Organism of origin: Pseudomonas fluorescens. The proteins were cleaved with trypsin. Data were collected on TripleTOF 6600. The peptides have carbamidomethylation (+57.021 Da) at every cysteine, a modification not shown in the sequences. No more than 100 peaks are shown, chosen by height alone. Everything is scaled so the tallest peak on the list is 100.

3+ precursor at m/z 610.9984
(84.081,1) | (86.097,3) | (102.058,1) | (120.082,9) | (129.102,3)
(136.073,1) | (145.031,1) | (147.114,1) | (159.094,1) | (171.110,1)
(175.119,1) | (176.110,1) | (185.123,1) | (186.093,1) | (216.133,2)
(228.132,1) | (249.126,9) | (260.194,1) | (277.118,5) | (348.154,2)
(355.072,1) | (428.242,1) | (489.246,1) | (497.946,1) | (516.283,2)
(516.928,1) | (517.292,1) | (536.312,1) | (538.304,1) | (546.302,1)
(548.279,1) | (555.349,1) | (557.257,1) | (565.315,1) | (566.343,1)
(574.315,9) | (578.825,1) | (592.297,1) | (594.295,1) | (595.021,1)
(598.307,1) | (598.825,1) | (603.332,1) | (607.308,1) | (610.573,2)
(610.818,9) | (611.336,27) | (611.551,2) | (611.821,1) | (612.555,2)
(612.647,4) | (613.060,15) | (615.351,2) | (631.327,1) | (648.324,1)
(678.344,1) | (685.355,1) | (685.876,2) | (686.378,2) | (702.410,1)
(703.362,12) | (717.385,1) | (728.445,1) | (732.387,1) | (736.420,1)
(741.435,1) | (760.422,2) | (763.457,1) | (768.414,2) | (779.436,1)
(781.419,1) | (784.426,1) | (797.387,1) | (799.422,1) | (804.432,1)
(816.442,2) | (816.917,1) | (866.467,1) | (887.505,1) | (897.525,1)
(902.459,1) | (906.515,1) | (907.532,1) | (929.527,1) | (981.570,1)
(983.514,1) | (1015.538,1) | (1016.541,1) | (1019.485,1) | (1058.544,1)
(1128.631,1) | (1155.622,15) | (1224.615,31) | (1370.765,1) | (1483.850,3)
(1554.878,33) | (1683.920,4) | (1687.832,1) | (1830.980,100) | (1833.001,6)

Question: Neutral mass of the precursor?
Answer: 1829.973 Da, where the mass equals 3 times (m/z − 1.00728).

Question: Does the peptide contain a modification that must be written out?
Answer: None.

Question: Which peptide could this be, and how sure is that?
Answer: {"FEALSKPELLEGGAELK": 0.99}

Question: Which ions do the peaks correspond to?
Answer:
ion	m/z
y1	147.114
y2	260.194
y6	574.315
y7	703.362
y8	816.442
y9	929.527
y11	1155.622
y13	1370.765
y13^2	685.876
y14	1483.850
y15	1554.878
y16	1683.920
b2	277.118
b3	348.154
b5	548.279
b8	902.459
b9	1015.538
b10	1128.631
y1-H2O	129.102
y7-H2O	685.355
y8-NH3	799.422
a2	249.126
parent	1830.980
imm. K-NH3	84.081
imm. L/I	86.097
imm. F	120.082
y13^2 isotope	686.378
b9 isotope	1016.541